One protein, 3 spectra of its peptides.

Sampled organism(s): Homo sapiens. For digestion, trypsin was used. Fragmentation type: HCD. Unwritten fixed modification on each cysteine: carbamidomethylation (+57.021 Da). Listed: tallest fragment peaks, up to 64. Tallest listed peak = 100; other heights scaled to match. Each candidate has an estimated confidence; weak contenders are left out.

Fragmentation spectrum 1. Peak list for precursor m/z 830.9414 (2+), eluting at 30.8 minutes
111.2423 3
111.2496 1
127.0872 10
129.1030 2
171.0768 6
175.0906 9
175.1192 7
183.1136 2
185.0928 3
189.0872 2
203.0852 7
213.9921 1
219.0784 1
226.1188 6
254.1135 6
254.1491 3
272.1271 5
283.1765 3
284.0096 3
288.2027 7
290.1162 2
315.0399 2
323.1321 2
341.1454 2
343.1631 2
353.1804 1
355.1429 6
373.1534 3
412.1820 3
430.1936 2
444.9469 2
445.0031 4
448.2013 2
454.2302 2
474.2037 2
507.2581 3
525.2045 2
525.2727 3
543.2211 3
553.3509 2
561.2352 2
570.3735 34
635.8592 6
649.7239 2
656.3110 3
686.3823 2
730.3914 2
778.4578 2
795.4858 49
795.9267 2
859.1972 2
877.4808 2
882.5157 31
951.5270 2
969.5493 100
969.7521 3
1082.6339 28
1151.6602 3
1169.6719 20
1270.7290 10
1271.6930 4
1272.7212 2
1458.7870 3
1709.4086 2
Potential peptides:
#1 AMSTTSISSPQPGKLR (99%)
Peak labels:
969.5493	y9
795.4858	y7
570.3735	y5
882.5157	y8
1082.6339	y10
1169.6719	y11
175.0906	a2
203.0852	b2
288.2027	y2
175.1192	y1
226.1188	PQ internal
254.1135	SSP-18 internal
171.0768	ST-18 internal
635.8592	y12^2
272.1271	SSP internal
283.1765	PGK internal
1458.7870	y14
373.1534	b4-18
185.0928	SP internal
1151.6602	y11-18
189.0872	ST internal
474.2037	b5-18
553.3509	y5-17
686.3823	y13^2
778.4578	y7-17
561.2352	b6-18
290.1162	b3
219.0784	MS internal

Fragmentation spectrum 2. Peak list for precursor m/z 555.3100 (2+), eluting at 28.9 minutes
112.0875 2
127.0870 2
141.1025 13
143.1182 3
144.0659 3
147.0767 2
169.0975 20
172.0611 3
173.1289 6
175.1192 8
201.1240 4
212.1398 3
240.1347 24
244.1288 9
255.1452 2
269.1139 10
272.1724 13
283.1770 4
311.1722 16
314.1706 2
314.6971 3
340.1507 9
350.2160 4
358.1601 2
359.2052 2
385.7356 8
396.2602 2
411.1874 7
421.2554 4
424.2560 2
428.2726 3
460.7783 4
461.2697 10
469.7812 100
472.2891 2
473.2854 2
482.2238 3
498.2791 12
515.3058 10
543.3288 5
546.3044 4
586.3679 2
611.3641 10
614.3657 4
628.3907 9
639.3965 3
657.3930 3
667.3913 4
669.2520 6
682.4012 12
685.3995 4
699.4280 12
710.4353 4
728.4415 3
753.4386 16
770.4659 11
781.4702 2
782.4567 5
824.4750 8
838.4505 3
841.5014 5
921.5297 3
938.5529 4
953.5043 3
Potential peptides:
#1 [+42.0106]-EPAAAISRPR (99%)
Peak labels:
469.7812	y9^2
240.1347	PAA internal
169.0975	PA internal
753.4386	y7-17
311.1722	PAAA internal
272.1724	y2
141.1025	PA-28 internal
699.4280	y6
682.4012	y6-17
498.2791	y4-17
770.4659	y7
269.1139	b2
515.3058	y4
461.2697	y9-17^2
611.3641	y5-17
340.1507	b3
628.3907	y5
385.7356	y7^2
175.1192	y1
824.4750	y8-17
411.1874	b4
173.1289	IS-28 internal
841.5014	y8
421.2554	y8^2
938.5529	y9
201.1240	IS internal
460.7783	y9-18^2
546.3044	p-18^2
350.2160	y6^2
172.0611	b1
482.2238	b5
921.5297	y9-17
144.0659	a1
428.2726	y3
314.6971	y5^2
838.4505	b8
112.0875	imm R-17
255.1452	y2-17
424.2560	PAAAI internal

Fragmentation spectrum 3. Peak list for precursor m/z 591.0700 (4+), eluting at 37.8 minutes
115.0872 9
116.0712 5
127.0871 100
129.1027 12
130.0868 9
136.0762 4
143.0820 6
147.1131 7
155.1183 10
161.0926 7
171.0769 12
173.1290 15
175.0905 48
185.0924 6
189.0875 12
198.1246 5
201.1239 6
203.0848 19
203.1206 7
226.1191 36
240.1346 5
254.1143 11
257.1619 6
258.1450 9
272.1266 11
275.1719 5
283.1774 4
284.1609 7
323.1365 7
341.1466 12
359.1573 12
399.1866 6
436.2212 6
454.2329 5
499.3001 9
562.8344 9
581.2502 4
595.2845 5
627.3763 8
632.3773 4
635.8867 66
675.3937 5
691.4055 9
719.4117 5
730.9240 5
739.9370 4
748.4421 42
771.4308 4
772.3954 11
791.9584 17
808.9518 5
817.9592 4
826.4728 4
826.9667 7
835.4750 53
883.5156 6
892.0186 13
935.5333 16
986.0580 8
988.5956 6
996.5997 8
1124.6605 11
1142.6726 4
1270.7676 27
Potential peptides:
#1 AMSTTSISSPQPGKLRSPFLQK (99%)
Peak labels:
635.8867	y11^2
835.4750	y15^2
175.0905	a2
748.4421	y13^2
226.1191	PQ internal
1270.7676	y11
203.0848	b2
791.9584	y14^2
935.5333	y17^2
173.1290	SI-28 internal
892.0186	y16^2
189.0875	ST internal
129.1027	y1-18
171.0769	ST-18 internal
254.1143	SSP-18 internal
272.1266	SSP internal
258.1450	y2-17
691.4055	y12-17^2
499.3001	y13^3
130.0868	y1-17
627.3763	y11-17^2
986.0580	y18^2
161.0926	ST-28 internal
147.1131	y1
826.9667	y15-17^2
988.5956	y8
201.1239	SI internal
185.0924	SP internal
257.1619	y2-18
719.4117	y6
275.1719	y2
198.1246	PQ-28 internal
283.1774	PGK internal
826.4728	y15-18^2
632.3773	y5

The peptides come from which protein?
Drebrin-like protein (DBNL, Q9UJU6).

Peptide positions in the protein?
AMSTTSISSPQPGKLR (267-282), AMSTTSISSPQPGKLRSPFLQK (267-288), EPAAAISRPR (300-309).

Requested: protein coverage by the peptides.
The peptides include 32 of the 430 residues of the protein (7%).